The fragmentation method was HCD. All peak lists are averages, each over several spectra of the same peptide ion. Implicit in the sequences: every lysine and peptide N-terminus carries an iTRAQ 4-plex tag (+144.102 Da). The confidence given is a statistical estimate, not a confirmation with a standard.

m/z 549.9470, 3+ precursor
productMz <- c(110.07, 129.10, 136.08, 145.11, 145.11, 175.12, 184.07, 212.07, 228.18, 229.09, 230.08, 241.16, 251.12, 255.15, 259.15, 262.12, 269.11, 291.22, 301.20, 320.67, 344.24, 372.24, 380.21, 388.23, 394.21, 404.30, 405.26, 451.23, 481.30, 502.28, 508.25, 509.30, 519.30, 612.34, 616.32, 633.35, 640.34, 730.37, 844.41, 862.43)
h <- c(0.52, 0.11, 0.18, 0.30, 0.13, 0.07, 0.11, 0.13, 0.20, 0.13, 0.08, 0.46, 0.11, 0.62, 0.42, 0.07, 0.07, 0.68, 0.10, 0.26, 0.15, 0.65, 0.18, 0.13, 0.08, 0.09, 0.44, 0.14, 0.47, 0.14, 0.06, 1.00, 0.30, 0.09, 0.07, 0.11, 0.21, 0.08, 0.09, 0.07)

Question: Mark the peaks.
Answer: y1 +K (291.22) | y2 +N (405.26) | y3 +N (519.30) | y4 +N (633.35) | b1 +N (259.15) | b2 +I (372.24) | b3 +H (509.30) | b3^2 (255.15) | b4 +M (640.34) | b4^2 (320.67) | b5^2 +F (394.21) | b6^2 +N (451.23) | b7^2 +N (508.25) | y2-NH3 (388.23) | y3-NH3 (502.28) | y4-NH3 (616.32) | y5-NH3 (730.37) | y6-NH3 (844.41) | a2 (344.24) | a3 (481.30) | a4 (612.34) | int. NN (229.09) | int. FN (262.12) | int. HM (269.11) | immonium H (110.07) | tag ion (145.11)

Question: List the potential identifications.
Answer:
1. NIHMFNNNNNK, very high, 99%

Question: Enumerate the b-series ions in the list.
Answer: b1, b2, b3, b4, b5, b6 and b7.

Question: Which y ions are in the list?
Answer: y1, y2, y3 and y4.

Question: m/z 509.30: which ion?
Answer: m/z 509.30, ion b3, the first 3 residues (NIH), charge 1+.